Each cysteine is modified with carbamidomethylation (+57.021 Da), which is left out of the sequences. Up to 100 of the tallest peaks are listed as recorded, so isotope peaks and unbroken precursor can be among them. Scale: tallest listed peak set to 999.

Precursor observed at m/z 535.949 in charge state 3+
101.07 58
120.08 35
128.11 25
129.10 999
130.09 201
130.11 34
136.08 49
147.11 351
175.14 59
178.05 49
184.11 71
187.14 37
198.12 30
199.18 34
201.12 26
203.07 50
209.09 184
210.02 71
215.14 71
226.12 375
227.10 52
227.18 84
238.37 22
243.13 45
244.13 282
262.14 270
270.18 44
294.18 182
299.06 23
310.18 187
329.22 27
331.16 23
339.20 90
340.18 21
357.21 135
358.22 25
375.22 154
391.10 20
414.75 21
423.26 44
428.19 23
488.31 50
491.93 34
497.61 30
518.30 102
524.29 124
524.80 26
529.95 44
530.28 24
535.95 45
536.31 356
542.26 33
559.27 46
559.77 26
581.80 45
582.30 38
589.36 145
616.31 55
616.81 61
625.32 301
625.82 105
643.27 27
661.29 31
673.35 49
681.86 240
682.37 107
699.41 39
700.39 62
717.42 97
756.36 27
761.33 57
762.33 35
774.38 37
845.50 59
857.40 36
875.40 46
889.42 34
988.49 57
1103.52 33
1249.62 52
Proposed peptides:
1) DKISDSDKQTILDK (secure)
Modifications: none
Intensity explained: 73%
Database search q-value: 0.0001
Measured neutral mass: 1604.825 Da
Peak assignments: 129.10 is y1-H2O, 226.12 is b2-H2O, 147.11 is y1, 625.32 is y11^2+, 244.13 is b2, 262.14 is y2, 681.86 is y12^2+, 130.09 is y1-NH3, 375.22 is y3, 589.36 is y5, 357.21 is b3, 524.29 is y9^2+, 682.37 is y12^2+ isotope, 625.82 is y11^2+ isotope, 717.42 is y6, 339.20 is b3-H2O, 227.18 is IL internal, 215.14 is TI internal, 700.39 is y6-NH3, 616.81 is y11-NH3^2+, 845.50 is y7, 101.07 is immonium Q, 761.33 is b7, 616.31 is b11^2+, 1249.62 is y11, 227.10 is b2-NH3, 203.07 is SD internal, 488.31 is y4, 673.35 is y12-NH3^2+, 559.27 is b5, 581.80 is y10^2+, 535.95 is precursor^3+, 423.26 is y7^2+, 529.95 is precursor-H2O^3+, 699.41 is y6-H2O, 582.30 is y10^2+ isotope, 187.14 is TI-CO internal, 762.33 is b7 isotope, 889.42 is b8, 130.11 is y1-H2O isotope, 199.18 is IL-CO internal, 497.61 is y13^3+, 329.22 is a3, 559.77 is b10^2+, 201.12 is IS internal, 358.22 is b3 isotope, 530.28 is precursor-H2O^3+ isotope, 331.16 is SDK internal, 340.18 is b3-NH3, 414.75 is y7-NH3^2+

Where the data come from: Digestion was done with trypsin. Mass spectrometer Q Exactive, fragmentation HCD.